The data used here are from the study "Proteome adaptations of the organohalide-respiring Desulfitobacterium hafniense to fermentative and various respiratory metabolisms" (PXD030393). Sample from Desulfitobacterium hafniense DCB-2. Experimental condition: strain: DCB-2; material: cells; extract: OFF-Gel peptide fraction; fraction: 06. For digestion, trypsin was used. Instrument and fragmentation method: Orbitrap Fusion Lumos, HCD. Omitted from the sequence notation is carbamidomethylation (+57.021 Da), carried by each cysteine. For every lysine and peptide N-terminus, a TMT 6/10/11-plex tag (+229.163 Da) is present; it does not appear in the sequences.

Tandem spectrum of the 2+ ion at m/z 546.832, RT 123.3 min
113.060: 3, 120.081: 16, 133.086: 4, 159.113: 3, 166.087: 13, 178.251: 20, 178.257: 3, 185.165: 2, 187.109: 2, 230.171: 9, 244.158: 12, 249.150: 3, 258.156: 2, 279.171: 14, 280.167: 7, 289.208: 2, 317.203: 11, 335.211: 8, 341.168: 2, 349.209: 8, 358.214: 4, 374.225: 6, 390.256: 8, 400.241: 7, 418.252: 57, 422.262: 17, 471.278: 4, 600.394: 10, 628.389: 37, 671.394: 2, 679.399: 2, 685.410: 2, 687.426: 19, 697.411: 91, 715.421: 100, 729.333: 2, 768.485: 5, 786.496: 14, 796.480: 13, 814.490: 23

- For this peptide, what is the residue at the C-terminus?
  Phenylalanine, F.

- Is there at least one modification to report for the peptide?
  The answer is no.

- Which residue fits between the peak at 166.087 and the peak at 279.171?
  Peak-to-peak difference 113.084; matches leucine or isoleucine (L/I), residue mass 113.084.

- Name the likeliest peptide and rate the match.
  STPLSVLF, firm, 99%

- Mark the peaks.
  imm(F) 120.081 | SV-CO internal 159.113 | y1 166.087 | SV internal 187.109 | whole tag 230.171 | y2 279.171 | a1 289.208 | b1 317.203 | a2 390.256 | b2-H2O 400.241 | b2 418.252 | a4 600.394 | b4 628.389 | a5 687.426 | b5-H2O 697.411 | b5 715.421 | a6 786.496 | b6-H2O 796.480 | b6 814.490

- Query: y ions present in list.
  y1 and y2.

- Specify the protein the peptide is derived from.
  2-succinyl-5-enolpyruvyl-6-hydroxy-3-cyclohexene-1-carboxylate synthase (menD, B8FTY8), residues 28 to 35.

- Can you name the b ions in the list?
  b1, b2, b4, b5 and b6.

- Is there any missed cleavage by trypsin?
  None.